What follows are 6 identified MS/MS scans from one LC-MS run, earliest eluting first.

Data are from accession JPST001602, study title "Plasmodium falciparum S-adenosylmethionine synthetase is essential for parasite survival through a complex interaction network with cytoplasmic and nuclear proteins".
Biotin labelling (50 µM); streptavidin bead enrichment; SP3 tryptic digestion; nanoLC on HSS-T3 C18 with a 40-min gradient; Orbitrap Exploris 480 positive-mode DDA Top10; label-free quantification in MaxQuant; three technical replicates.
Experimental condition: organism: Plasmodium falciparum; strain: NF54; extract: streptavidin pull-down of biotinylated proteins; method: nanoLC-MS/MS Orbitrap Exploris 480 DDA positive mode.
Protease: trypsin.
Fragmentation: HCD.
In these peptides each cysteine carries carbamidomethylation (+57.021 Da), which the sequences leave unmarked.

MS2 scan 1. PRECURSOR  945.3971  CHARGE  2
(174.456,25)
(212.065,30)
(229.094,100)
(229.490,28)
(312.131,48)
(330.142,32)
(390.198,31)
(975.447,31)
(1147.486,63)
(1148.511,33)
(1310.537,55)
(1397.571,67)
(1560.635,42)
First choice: NNTYSYGDDDQVQNEK
Assignment confidence: 90%
Calculated mass: 1888.7711 Da
Precursor neutral mass: 1888.780 Da
Assigned peaks:
ion	m/z
b2-NH3+	212.065
b2+	229.094
b3-H2O+	312.131
b3+	330.142
y3+	390.198
y8+	975.447
y10+	1147.486
y11+	1310.537
y12+	1397.571
y13+	1560.635

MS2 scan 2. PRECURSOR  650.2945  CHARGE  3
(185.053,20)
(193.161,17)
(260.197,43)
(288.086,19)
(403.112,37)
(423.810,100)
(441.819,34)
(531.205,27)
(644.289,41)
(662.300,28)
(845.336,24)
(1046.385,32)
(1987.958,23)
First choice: DGDDIKDGDDIKDGDDIK
Assignment confidence: 90%
Calculated mass: 1947.8545 Da
Precursor neutral mass: 1947.862 Da
Assigned peaks:
ion	m/z
y2+	260.197
b3+	288.086
b4+	403.112
b6+	644.289
y6+	662.300
b16++	845.336
b10+	1046.385

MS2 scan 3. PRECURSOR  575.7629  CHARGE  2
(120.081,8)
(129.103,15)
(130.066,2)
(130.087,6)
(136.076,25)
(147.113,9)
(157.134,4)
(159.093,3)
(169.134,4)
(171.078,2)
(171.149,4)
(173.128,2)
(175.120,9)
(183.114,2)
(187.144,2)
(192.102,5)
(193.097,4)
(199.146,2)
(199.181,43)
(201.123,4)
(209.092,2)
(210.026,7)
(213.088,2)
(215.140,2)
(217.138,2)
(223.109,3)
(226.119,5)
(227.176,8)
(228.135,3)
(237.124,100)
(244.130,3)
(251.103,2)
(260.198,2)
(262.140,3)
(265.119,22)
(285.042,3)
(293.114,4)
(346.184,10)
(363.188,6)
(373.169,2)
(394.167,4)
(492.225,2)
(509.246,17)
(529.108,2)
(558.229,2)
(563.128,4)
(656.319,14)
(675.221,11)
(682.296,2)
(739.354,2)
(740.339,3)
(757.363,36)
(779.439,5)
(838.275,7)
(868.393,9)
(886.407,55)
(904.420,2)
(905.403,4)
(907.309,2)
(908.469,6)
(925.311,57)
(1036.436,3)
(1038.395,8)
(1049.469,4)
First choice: TYETFYGNR
Assignment confidence: 99%
Calculated mass: 1149.5091 Da
Precursor neutral mass: 1149.511 Da
Assigned peaks:
ion	m/z
immonium F	120.081
immonium Y	136.076
y1+	175.120
a2+	237.124
b2+	265.119
int. YE	293.114
y3+	346.184
b3+	394.167
y4-NH3+	492.225
y4+	509.246
y5+	656.319
y6-H2O+	739.354
y6-NH3+	740.339
y6+	757.363
y7-H2O+	868.393
y7+	886.407
y8+	1049.469

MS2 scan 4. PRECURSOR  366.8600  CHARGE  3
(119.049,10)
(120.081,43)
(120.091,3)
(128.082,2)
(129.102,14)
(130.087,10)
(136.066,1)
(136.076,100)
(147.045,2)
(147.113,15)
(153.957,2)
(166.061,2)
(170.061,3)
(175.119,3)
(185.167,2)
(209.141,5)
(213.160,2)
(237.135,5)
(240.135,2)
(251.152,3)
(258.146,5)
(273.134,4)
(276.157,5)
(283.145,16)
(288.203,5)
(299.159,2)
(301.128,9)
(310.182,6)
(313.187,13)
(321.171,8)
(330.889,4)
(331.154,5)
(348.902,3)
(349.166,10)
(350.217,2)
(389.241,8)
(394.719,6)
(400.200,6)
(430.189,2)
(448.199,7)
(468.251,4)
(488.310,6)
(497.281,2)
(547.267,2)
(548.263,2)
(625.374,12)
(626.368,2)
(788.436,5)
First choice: YFYHVLEK
Assignment confidence: 99%
Calculated mass: 1097.5546 Da
Precursor neutral mass: 1097.558 Da
Assigned peaks:
ion	m/z
immonium F	120.081
y1-H2O+	129.102
y1-NH3+	130.087
immonium Y	136.076
y1+	147.113
int. VL-CO	185.167
int. HV-CO	209.141
int. VL	213.160
int. HV	237.135
y2-H2O+	258.146
int. YH-CO	273.134
y2+	276.157
a2+	283.145
int. YH	301.128
y5++	313.187
int. HVL	350.217
y3+	389.241
y6++	394.719
int. YHV	400.200
int. FYH	448.199
y7++	468.251
y4+	488.310
int. FYHV	547.267
y5+	625.374
y6+	788.436

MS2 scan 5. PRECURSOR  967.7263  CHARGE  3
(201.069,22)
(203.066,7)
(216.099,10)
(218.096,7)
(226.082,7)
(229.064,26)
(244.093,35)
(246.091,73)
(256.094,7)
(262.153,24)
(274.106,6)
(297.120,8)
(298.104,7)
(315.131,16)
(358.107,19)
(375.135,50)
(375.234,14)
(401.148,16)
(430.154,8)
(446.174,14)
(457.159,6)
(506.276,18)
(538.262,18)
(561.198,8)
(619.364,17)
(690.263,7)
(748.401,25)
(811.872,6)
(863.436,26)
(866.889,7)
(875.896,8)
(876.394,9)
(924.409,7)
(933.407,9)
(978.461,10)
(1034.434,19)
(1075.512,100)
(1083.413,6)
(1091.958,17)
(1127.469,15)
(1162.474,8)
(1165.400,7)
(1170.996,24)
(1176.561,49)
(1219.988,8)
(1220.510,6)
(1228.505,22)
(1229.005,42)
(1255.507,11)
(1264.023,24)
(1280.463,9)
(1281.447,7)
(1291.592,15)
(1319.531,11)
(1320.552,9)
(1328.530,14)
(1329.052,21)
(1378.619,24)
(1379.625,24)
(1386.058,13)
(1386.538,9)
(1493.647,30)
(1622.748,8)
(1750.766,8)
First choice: MNEADSADSDDEKDSDTPDDELMISR
Assignment confidence: 99%
Calculated mass: 2900.1448 Da
Precursor neutral mass: 2900.157 Da
Assigned peaks:
ion	m/z
int. DS	203.066
int. NE-CO	216.099
a2+	218.096
int. NE-H2O	226.082
b2-NH3+	229.064
int. NE	244.093
b2+	246.091
int. ADS-H2O	256.094
y2+	262.153
int. ADS	274.106
int. NEA-H2O	297.120
int. NEA	315.131
b3-NH3+	358.107
b3+	375.135
y3+	375.234
b4+	446.174
int. PDDE	457.159
y4+	506.276
y9++	538.262
b5+	561.198
y5+	619.364
y6+	748.401
y7+	863.436
y15-H2O++	866.889
y15++	875.896
y15++ M+1	876.394
y16-H2O++	924.409
y16++	933.407
y8+	978.461
y18++	1034.434
y9+	1075.512
y19++	1091.958
y20++	1127.469
y21-NH3++	1162.474
y21++	1170.996
y10+	1176.561
y22-NH3++	1219.988
y22++	1228.505
y22++ M+1	1229.005
y23-NH3++	1255.507
y23++	1264.023
y11+	1291.592
y24-H2O++	1319.531
y24++	1328.530
y12+	1378.619
y12+ M+1	1379.625
y13+	1493.647
y15+	1750.766

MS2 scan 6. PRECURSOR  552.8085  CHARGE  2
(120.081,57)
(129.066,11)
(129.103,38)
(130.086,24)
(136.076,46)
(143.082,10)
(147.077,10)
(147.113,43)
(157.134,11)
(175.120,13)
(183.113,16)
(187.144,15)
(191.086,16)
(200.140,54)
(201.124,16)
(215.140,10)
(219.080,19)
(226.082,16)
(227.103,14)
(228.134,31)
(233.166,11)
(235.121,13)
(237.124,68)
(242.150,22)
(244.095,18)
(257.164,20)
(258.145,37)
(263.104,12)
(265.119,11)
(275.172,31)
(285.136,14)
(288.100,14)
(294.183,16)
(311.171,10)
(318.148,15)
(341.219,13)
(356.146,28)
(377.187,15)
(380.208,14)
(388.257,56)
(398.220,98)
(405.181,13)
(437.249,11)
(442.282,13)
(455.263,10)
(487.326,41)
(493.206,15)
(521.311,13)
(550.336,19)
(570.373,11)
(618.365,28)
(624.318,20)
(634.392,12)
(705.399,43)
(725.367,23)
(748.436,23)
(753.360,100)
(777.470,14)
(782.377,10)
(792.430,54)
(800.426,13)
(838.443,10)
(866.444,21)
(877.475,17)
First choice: ENININIFK
Assignment confidence: 90%
Calculated mass: 1103.5975 Da
Precursor neutral mass: 1103.602 Da
Assigned peaks:
ion	m/z
immonium F	120.081
y1-H2O+	129.103
y1-NH3+	130.086
y1+	147.113
b2-H2O+	226.082
b2+	244.095
y2+	294.183
y4+	521.311
y5+	634.392
y6+	748.436
Probably co-isolated: LFHPEEISSMVLQK, charge 3, m/z 553.29; its peaks: y2+ 275.172, y3+ 388.257, b3+ 398.220, y4+ 487.326, y5+ 618.365, b5+ 624.318, y6+ 705.399, b6+ 753.360, y7+ 792.430, b7+ 866.444